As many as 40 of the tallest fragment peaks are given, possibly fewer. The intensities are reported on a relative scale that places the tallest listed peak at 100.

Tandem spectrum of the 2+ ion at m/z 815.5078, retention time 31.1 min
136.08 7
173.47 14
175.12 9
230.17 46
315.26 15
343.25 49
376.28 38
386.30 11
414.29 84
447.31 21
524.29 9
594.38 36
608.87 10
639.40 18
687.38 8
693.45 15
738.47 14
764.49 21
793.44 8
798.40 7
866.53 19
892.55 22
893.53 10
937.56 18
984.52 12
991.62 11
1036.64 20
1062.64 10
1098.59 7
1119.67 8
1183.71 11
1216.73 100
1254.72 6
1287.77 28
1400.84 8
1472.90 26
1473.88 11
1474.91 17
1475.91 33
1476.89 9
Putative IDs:
* (+229.16)-LAPGAVQAVFAK(+229.16) (99%)
Chemical formula: C71[13C]8H130N16[15N]2O18
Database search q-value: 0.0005
Stretches of unproven order: none
Annotation: 230.17 cleaved tag; 315.26 a1; 343.25 b1; 376.28 y1; 386.30 a2; 414.29 b2; 447.31 y2; 524.29 int. PGAVQA; 594.38 y3; 608.87 y10(2+); 639.40 b5; 693.45 y4; 738.47 b6; 764.49 y5; 866.53 b7; 892.55 y6; 937.56 b8; 991.62 y7; 1036.64 b9; 1062.64 y8; 1119.67 y9; 1183.71 b10; 1216.73 y10; 1254.72 b11; 1287.77 y11

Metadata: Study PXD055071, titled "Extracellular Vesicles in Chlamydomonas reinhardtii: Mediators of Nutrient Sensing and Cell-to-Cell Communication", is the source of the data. Sample organism: Chlamydomonas reinhardtii. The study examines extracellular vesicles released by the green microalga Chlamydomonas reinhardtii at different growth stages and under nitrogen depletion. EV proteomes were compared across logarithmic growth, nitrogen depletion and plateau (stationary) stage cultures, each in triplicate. Conditions of this sample: material: extracellular vesicles from culture medium. Proteolysis: trypsin. Note that the data were acquired on Orbitrap Fusion with HCD fragmentation.